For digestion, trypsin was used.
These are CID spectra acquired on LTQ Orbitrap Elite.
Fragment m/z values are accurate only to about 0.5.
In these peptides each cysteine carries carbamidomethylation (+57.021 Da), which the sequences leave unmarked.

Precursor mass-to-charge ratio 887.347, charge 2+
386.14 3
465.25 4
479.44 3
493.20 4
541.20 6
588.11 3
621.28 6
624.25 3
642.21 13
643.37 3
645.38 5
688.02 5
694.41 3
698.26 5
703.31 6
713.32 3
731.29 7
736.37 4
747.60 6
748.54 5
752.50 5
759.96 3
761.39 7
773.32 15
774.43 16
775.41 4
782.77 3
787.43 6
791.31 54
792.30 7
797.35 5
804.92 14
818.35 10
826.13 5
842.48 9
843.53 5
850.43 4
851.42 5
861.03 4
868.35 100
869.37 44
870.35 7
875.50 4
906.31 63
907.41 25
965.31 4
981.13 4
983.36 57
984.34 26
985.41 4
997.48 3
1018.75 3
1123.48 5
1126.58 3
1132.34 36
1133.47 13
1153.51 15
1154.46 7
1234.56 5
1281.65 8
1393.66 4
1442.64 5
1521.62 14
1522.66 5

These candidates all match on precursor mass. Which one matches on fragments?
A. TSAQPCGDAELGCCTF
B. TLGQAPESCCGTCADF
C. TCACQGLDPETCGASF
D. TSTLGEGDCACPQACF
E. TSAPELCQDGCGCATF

Selected: C, TCACQGLDPETCGASF.

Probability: 0.99
Assignments: 541.20 -> y(5), 642.21 -> y(6), 868.35 -> y(8), 983.36 -> y(9), 1153.51 -> y(11), 1281.65 -> y(12), 493.20 -> b(4), 621.28 -> b(5), 791.31 -> b(7), 906.31 -> b(8), 1132.34 -> b(10), 1393.66 -> b(12), 1521.62 -> b(14), 624.25 -> y(6)-H2O, 850.43 -> y(8)-H2O, 965.31 -> y(9)-H2O, 773.32 -> b(7)-H2O, 774.43 -> b(7)-NH3, 465.25 -> a(4), 643.37 -> y(6) isotope, 775.41 -> b(7)-NH3 isotope, 792.30 -> b(7) isotope, 869.37 -> y(8) isotope, 907.41 -> b(8) isotope, 984.34 -> y(9) isotope, 1133.47 -> b(10) isotope, 1154.46 -> y(11) isotope, 1522.66 -> b(14) isotope